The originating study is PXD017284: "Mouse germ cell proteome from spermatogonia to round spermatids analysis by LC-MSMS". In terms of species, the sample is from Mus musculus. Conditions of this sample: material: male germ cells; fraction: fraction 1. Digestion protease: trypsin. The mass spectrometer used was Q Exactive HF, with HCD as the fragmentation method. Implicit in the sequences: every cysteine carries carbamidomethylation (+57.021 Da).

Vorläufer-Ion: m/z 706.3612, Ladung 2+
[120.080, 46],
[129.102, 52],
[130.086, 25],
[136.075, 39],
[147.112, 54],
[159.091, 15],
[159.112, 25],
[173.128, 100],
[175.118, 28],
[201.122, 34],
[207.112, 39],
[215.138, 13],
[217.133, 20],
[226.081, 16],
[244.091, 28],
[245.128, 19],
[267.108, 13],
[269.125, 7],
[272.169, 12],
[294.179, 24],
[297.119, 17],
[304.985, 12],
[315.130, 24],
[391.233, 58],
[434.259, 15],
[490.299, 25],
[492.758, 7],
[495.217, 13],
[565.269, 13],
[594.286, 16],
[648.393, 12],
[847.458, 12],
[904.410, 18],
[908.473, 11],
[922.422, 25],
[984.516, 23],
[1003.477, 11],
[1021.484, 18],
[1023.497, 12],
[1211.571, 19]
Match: ENALHELDVPFK (very strong, 99%)
Modified residues: none | Chemical formula: C64H98N16O20 | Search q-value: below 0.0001 | Species: Mus musculus | Order not fixed by the main ion series: E1-N2, E6-D8
Identified fragments:
immonium F: 120.080
y1-H2O+: 129.102
y1-NH3+: 130.086
y1+: 147.112
int PF-CO: 217.133
b2-H2O+: 226.081
b2+: 244.091
int PF: 245.128
int HE: 267.108
y2+: 294.179
b3-H2O+: 297.119
b3+: 315.130
y3+: 391.233
y4+: 490.299
y8++: 492.758
int HELD: 495.217
b5+: 565.269
y7+: 847.458
b8-H2O+: 904.410
b8+: 922.422
y8+: 984.516
b9-H2O+: 1003.477
b9+: 1021.484